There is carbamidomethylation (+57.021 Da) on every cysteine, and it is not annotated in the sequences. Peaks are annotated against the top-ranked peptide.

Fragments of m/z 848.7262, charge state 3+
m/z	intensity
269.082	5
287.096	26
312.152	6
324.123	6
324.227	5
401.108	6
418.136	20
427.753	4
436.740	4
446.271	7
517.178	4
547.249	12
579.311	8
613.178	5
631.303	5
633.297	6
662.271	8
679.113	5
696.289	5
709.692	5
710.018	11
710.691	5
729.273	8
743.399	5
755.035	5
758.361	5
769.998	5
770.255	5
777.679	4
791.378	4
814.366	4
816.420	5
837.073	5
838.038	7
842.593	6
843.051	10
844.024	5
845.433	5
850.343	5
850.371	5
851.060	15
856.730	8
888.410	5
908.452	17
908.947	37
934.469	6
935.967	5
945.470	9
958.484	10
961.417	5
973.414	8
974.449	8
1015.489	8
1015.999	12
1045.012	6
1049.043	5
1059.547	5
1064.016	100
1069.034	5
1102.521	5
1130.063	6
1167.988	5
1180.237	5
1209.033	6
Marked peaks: [(446.271, "y(3)"), (436.740, "y(7)++"), (816.420, "y(14)++"), (908.452, "y(16)++"), (1015.489, "y(18)++"), (1064.016, "y(19)++"), (791.378, "y(21)+++"), (287.096, "b(3)"), (418.136, "b(4)"), (729.273, "b(7)"), (269.082, "b(3)-H2O"), (401.108, "b(4)-NH3"), (613.178, "b(6)-NH3"), (843.051, "prec-NH3+++"), (312.152, "internal PDV"), (908.947, "y(16)++ M+1"), (1015.999, "y(18)++ M+1")]
Sequence: DGNMPDVPSHPQDPQGPSLEWLK
Certainty: strong, 90%
Calculated monoisotopic mass: 2543.1751 Da
Precursor mass error: -7.2 ppm
Share of listed intensity explained: 50%
Backbone bonds with an ion: 8 of 22
Residues whose order the peaks leave open: D1-G2, D6-V7, P8-S9, H10-G16, P17-E20, W21-K23

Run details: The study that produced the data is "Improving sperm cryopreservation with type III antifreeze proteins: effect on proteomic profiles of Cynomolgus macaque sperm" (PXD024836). Recorded for this sample: organism: Macaca fascicularis; material: sperm. The protease used was trypsin. Note that the instrument was timsTOF Pro.